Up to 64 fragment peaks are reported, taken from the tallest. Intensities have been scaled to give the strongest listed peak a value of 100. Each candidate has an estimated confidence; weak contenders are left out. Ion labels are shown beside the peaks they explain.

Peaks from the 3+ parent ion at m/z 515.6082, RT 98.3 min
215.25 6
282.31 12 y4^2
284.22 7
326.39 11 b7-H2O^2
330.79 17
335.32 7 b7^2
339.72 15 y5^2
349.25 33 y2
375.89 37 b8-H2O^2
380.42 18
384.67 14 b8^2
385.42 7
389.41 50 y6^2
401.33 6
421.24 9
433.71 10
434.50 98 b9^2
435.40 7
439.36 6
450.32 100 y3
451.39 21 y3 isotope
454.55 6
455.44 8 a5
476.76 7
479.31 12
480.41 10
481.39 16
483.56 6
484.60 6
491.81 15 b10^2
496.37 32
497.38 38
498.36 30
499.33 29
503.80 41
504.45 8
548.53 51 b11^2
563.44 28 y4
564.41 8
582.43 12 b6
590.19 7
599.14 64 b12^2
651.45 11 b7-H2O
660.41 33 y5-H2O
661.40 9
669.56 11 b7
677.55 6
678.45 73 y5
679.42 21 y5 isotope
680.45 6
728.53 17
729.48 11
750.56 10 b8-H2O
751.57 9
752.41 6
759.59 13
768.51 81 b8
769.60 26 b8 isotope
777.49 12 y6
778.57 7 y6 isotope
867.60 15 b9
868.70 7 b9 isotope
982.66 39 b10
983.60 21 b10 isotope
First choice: VPTANVSVVDLTC[Carbamidomethyl]R[Methyl] [high]
Modified residues: carbamidomethylation on C13 and methylation on R14
Formula: C65H113N19O22S
Monoisotopic mass: 1543.8028 Da
Mass error: -0.0 ppm
Cleavages seen: 7 of 13
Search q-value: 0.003
Protein match: Glyceraldehyde-3-phosphate dehydrogenase (GAPDH, P04406)
Organism: Homo sapiens
Precursor neutral mass: 1543.803 Da
Order not shown by the fragments: V1-V6, C13-R14

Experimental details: The sample is from Homo sapiens. Experimental condition: material: carotid atherosclerotic plaque tissue; clinical group: carotid atherosclerosis; method: SDS-PAGE in-gel tryptic digest, label-free LC-MS/MS; fraction: gel band 15. Protease: trypsin. Ion dissociation was performed by CID. The fragment scans are low resolution (about ±0.5 m/z).